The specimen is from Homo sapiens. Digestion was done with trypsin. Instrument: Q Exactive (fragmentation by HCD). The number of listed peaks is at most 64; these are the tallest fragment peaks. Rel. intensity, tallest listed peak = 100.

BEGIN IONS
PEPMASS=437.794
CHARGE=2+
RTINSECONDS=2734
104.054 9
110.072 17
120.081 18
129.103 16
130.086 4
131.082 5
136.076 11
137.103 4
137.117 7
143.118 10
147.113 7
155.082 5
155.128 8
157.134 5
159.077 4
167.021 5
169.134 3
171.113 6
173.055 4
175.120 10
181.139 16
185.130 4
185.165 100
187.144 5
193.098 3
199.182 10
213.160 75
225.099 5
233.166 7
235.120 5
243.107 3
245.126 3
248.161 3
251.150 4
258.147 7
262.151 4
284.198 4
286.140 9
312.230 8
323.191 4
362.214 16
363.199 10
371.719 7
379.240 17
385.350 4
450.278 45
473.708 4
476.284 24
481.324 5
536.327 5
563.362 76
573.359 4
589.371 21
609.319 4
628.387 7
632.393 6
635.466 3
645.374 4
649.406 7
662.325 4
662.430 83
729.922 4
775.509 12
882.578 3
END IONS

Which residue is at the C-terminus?
Arginine, symbol R.

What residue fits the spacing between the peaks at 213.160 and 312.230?
Gap: 99.070 | Match: valine (V) | Residue mass: 99.068

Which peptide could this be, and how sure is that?
VLVLAPTR(+6)
How sure: high, 99%

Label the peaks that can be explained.
- int LA-28, 157.134
- y1, 181.139
- int LA, 185.130
- a2, 185.165
- b2, 213.160
- int VLA, 284.198
- b3, 312.230
- y3-17, 362.214
- y3, 379.240
- y4, 450.278
- y5, 563.362
- y6, 662.430
- y7, 775.509